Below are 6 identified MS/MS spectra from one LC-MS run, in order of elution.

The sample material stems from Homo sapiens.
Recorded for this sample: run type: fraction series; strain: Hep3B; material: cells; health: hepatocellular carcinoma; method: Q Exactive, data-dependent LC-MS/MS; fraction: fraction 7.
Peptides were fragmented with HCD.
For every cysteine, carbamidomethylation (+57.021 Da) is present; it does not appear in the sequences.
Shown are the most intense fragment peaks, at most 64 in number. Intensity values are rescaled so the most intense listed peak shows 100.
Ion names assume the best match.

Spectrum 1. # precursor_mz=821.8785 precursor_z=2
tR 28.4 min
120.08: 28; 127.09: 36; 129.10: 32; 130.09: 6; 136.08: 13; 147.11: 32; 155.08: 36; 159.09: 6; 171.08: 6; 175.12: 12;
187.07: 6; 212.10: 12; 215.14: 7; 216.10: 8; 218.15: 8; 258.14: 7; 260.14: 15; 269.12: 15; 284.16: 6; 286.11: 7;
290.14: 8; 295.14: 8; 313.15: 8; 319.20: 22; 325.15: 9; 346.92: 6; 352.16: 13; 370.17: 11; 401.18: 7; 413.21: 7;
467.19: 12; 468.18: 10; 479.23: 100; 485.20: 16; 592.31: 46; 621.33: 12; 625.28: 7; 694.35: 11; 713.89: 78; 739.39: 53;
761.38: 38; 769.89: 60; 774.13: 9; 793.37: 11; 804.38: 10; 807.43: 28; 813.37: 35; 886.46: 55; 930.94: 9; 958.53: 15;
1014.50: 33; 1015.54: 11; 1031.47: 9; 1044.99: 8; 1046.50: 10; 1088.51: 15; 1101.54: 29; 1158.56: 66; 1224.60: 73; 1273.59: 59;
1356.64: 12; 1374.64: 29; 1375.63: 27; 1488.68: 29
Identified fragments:
147.11: y1
218.15: y2
319.20: y3
479.23: y4
592.31: y5
739.39: y6
886.46: y7
1014.50: y8
1101.54: y9
1158.56: y10
1273.59: y11
1374.64: y12
1488.68: y13
793.37: y14(2+)
155.08: b2
269.12: b3
370.17: b4
485.20: b5
129.10: y1-H2O
130.09: y1-NH3
1356.64: y12-H2O
352.16: b4-H2O
467.19: b5-H2O
468.18: b5-NH3
127.09: a2
813.37: p-NH3(2+)
212.10: PN internal
216.10: NT internal
295.14: FF internal
313.15: PNT internal
120.08: imm. F
Candidates:
1) GPNTN(deam)GSQFFICTAK (99%)
Calculated monoisotopic mass: 1641.7457 Da
Residues the ladder does not order: none

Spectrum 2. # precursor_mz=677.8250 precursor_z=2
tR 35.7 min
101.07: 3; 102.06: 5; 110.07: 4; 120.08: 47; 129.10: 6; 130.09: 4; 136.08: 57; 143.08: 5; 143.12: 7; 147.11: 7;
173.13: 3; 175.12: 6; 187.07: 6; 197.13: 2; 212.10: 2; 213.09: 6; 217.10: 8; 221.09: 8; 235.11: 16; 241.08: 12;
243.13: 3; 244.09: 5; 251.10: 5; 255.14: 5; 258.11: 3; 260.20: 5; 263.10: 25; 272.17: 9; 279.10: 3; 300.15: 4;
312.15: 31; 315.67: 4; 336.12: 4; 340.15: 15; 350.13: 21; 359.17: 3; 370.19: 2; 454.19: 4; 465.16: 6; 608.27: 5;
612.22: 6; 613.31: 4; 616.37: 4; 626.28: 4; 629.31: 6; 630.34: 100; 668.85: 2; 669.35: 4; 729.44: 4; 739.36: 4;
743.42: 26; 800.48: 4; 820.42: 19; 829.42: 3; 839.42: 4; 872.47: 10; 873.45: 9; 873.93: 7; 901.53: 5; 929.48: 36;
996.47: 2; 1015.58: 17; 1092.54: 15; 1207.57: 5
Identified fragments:
175.12: y1
272.17: y2
630.34: y5
315.67: y5(2+)
743.42: y6
872.47: y7
929.48: y8
1092.54: y9
1207.57: y10
263.10: b2
255.14: y2-NH3
613.31: y5-NH3
235.11: a2
187.07: GE internal
212.10: PN internal
221.09: YG internal
243.13: EI internal
251.10: DY-CO internal
279.10: DY internal
300.15: GEI internal
336.12: DYG internal
350.13: YGE internal
359.17: PNF internal
465.16: DYGE internal
102.06: imm. E
120.08: imm. F
136.08: imm. Y
Candidates:
1) FDYGEIPNFPR (99%)
Calculated monoisotopic mass: 1353.6354 Da
Residues the ladder does not order: P7-F9

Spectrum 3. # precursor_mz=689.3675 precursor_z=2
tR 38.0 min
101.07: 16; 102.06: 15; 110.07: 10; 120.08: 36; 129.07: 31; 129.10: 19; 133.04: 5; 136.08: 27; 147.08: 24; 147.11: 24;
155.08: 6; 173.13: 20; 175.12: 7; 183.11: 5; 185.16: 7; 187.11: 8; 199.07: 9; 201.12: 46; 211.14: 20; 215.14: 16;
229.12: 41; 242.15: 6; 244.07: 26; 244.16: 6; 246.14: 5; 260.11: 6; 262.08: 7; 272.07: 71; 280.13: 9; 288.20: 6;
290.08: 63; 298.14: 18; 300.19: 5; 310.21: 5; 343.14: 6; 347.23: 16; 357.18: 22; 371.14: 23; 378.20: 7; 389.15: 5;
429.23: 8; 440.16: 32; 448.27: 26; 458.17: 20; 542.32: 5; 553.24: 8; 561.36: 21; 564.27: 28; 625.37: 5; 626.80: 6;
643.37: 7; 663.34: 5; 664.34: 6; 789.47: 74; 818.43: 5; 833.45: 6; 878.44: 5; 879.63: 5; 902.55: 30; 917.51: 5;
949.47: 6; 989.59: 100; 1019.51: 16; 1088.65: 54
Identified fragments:
147.11: y1
347.23: y3
448.27: y4
561.36: y5
789.47: y7
902.55: y8
989.59: y9
1088.65: y10
290.08: b2
389.15: b3
129.10: y1-H2O
272.07: b2-H2O
371.14: b3-H2O
458.17: b4-H2O
102.06: a1
262.08: a2
173.13: SL-CO internal
183.11: SL-H2O internal
187.11: VS internal
201.12: SL internal
215.14: LT internal
229.12: VE internal
260.11: CV internal
300.19: VSL internal
429.23: SLVE internal
133.04: imm. C(cam)
Candidates:
1) ECVSLVELTSLK (99%)
Calculated monoisotopic mass: 1376.7221 Da
Residues the ladder does not order: E1-C2, V6-E7, S10-L11

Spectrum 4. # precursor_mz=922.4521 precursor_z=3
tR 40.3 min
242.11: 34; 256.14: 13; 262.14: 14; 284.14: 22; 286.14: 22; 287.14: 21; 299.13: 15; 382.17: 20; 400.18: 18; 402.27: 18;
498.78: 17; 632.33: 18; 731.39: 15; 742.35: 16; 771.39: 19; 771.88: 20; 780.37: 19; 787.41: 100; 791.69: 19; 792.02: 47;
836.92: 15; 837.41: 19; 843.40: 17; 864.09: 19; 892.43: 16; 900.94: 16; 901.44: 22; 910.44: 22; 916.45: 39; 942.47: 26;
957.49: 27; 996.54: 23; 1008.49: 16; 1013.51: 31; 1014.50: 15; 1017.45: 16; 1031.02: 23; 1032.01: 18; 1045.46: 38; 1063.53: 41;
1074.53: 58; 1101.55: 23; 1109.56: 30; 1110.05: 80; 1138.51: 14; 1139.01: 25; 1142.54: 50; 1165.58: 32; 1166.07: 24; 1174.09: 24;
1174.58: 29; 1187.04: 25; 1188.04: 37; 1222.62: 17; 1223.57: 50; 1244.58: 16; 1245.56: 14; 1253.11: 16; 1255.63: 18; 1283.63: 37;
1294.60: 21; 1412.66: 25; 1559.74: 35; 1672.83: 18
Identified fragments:
262.14: y2
632.33: y5
731.39: y6
996.54: y8
498.78: y8(2+)
1283.63: y11
1412.66: y12
1559.74: y13
780.37: y13(2+)
1672.83: y14
836.92: y14(2+)
900.94: y15(2+)
957.49: y16(2+)
1031.02: y17(2+)
1074.53: y18(2+)
1110.05: y19(2+)
1174.09: y20(2+)
1253.11: y22(2+)
892.43: y15-NH3(2+)
1101.55: y19-NH3(2+)
1165.58: y20-NH3(2+)
242.11: b3-H2O
299.13: b4-H2O
400.18: b5-H2O
1008.49: b19-H2O(2+)
1187.04: b22-NH3(2+)
916.45: p-NH3(3+)
287.14: GTQ internal
901.44: y15(2+) 13C
Candidates:
1) GTTGTQASFLQLFEGDDHKVEQLDK at M+1 (90%)
Calculated monoisotopic mass: 2763.3352 Da
Residues the ladder does not order: G1-T3, G4-T5, G15-D17, H18-K19, E21-L23, D24-K25

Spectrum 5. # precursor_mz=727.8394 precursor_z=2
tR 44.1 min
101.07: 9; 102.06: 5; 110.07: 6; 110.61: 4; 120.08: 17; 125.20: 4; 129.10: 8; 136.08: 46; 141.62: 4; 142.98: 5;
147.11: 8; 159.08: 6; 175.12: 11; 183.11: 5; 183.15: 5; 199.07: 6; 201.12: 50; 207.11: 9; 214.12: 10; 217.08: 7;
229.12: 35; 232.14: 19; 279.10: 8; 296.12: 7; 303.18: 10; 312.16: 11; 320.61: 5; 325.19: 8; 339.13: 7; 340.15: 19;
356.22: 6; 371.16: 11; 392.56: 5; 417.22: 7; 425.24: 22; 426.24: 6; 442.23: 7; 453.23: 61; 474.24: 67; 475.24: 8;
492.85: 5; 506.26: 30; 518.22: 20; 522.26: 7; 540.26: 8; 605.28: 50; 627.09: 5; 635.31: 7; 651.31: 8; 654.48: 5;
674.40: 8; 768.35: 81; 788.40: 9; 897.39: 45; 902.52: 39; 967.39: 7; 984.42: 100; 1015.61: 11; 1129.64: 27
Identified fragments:
175.12: y1
232.14: y2
303.18: y3
417.22: y4
474.24: y5
605.28: y6
768.35: y7
897.39: y8
984.42: y9
967.39: y9-NH3
340.15: b3-NH3
453.23: b4-NH3
540.26: b5-NH3
101.07: a1
183.11: LS-H2O internal
199.07: SE-H2O internal
201.12: LS internal
217.08: SE internal
229.12: DL internal
102.06: imm. E
136.08: imm. Y
Candidates:
1) QDLLSEYMGNAGR at M+1 (85%)
Calculated monoisotopic mass: 1452.6667 Da
Residues the ladder does not order: Q1-L4

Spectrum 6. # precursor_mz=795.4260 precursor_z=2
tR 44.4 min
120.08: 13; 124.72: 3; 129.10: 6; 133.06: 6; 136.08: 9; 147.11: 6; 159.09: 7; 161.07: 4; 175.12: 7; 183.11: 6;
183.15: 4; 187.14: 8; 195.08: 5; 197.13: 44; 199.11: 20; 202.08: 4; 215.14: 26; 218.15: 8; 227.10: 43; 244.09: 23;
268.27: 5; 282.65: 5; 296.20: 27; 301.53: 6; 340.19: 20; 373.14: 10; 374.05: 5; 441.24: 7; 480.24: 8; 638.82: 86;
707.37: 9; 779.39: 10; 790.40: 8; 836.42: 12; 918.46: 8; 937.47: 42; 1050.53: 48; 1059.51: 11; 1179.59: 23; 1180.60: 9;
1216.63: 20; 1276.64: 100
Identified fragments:
147.11: y1
218.15: y2
480.24: y4
707.37: y6
836.42: y7
937.47: y8
1050.53: y9
1179.59: y10
1276.64: y11
638.82: y11(2+)
215.14: b2
129.10: y1-H2O
197.13: b2-H2O
296.20: b3-H2O
187.14: a2
199.11: PE-CO internal
227.10: PE internal
340.19: PEL internal
120.08: imm. F
Candidates:
1) LTVPELTQ(deam)QVFDAK (95%)
Calculated monoisotopic mass: 1588.8348 Da
Residues the ladder does not order: L1-T2, Q9-V10, F11-D12